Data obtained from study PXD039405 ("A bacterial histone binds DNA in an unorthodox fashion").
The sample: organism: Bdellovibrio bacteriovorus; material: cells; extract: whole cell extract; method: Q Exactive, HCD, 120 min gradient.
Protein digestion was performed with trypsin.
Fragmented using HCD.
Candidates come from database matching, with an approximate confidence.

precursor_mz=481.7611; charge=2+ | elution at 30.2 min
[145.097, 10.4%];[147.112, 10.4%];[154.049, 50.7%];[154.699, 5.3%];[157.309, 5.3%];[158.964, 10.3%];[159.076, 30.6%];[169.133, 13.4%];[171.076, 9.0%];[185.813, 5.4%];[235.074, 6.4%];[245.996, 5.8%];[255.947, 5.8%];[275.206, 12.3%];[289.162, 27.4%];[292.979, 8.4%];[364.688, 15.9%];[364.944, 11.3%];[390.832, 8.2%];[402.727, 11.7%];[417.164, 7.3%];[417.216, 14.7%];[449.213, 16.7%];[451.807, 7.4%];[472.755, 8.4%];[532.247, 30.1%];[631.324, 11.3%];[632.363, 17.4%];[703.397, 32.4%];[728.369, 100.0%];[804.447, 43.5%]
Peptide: SATADEIKK - 0.99
PTMs: none; Elemental formula: C40H71N11O16; Bond coverage: 5 of 8; Protein match: Chaperone protein DnaJ (dnaJ, A0A1Z3N3T7); Species: Bdellovibrio bacteriovorus; Order not shown by the fragments: S1-A2, D5-I7
Peak identities:
[145.097, 10.4%] <n/a>;[147.112, 10.4%] <y(1)>;[154.049, 50.7%] <n/a>;[154.699, 5.3%] <n/a>;[157.309, 5.3%] <n/a>;[158.964, 10.3%] <n/a>;[159.076, 30.6%] <b(2)>;[169.133, 13.4%] <n/a>;[171.076, 9.0%] <n/a>;[185.813, 5.4%] <n/a>;[235.074, 6.4%] <n/a>;[245.996, 5.8%] <n/a>;[255.947, 5.8%] <n/a>;[275.206, 12.3%] <y(2)>;[289.162, 27.4%] <n/a>;[292.979, 8.4%] <n/a>;[364.688, 15.9%] <n/a>;[364.944, 11.3%] <n/a>;[390.832, 8.2%] <n/a>;[402.727, 11.7%] <y(7)++>;[417.164, 7.3%] <internal-TADE>;[417.216, 14.7%] <n/a>;[449.213, 16.7%] <n/a>;[451.807, 7.4%] <n/a>;[472.755, 8.4%] <parent-H2O++>;[532.247, 30.1%] <n/a>;[631.324, 11.3%] <n/a>;[632.363, 17.4%] <y(5)>;[703.397, 32.4%] <y(6)>;[728.369, 100.0%] <n/a>;[804.447, 43.5%] <y(7)>